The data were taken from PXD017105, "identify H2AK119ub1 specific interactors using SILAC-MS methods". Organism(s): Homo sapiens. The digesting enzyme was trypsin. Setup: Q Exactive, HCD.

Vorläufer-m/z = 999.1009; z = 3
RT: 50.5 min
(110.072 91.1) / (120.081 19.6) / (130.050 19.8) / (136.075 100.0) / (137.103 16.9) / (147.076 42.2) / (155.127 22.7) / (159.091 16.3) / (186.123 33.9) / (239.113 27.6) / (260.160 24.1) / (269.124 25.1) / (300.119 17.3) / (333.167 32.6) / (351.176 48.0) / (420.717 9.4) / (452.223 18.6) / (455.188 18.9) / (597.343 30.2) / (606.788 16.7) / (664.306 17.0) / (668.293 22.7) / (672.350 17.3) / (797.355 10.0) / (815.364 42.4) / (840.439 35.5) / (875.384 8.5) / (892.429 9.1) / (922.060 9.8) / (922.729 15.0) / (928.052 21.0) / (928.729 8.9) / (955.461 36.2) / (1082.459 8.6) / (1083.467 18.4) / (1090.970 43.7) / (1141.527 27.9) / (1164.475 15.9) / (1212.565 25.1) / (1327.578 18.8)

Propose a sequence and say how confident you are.
NVHTTDFPGNYSGYDDAWDQDR[Label:13C(6)15N(4)]FEK[Label:13C(6)15N(2)] (very strong)

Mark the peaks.
110.07	imm(H)
120.08	imm(F)
136.08	imm(Y)
155.13	y1
159.09	imm(W)
186.12	a2
239.11	HT internal
269.12	PGN internal
333.17	b3-H2O
351.18	b3
420.72	y6++
452.22	b4
455.19	HTTD internal
597.34	y4
606.79	y9++
664.31	y10++
668.29	b6
797.36	b7-H2O
815.36	b7
840.44	y6
875.38	y14++
955.46	y7
1082.46	y18-NH3++
1083.47	b10
1090.97	y18++
1141.53	y8
1212.57	y9
1327.58	y10

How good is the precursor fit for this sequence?
Calculation gives m/z 999.1010, hence an error of -0.1 ppm.

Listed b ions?
b3, b4, b6, b7 and b10.

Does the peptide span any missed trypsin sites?
Zero missed sites.

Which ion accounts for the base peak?
The ion imm(Y) accounts for m/z 136.075: the immonium ion of tyrosine.